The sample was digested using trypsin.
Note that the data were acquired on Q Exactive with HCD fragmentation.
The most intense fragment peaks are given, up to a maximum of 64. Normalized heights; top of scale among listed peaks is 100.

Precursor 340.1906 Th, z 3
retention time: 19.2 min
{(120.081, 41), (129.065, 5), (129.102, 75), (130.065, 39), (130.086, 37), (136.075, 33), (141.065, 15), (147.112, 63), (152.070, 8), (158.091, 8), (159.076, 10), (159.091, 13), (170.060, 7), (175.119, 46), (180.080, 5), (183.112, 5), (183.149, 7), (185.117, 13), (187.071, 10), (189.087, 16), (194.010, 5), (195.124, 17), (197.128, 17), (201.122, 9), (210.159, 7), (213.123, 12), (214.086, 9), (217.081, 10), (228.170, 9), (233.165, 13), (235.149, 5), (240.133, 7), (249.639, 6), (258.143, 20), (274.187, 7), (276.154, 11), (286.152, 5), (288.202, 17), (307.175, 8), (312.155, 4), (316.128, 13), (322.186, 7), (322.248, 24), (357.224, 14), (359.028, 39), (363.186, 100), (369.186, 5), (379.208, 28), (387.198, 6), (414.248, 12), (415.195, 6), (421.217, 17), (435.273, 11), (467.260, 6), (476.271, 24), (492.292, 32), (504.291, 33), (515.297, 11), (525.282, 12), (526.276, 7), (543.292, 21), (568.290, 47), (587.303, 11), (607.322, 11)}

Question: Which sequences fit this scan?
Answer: KVWEISEK
Estimated probability: 0.99

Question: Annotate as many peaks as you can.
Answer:
363.186  y3
129.102  y1-H2O
147.112  y1
130.086  y1-NH3
476.271  y4
543.292  b4
258.143  y2-H2O
159.091  imm(W)
414.248  b3
525.282  b4-H2O
276.154  y2
587.303  y5-H2O
515.297  a4
228.170  b2
210.159  b2-H2O
387.198  y6-H2O++
415.195  internal VWE

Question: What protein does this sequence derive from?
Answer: Protochlorophyllide reductase B, chloroplastic (PORB, P21218), residues 389 to 396 (not unique: other genes encoding it, 2).

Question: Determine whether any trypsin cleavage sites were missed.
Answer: No cut occurred after K1, so the count is 1.

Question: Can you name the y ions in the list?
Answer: y1, y2, y3 and y4.

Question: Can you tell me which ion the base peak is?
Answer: m/z 363.186 corresponds to y3, i.e. the last 3 residues (SEK), charge 1+.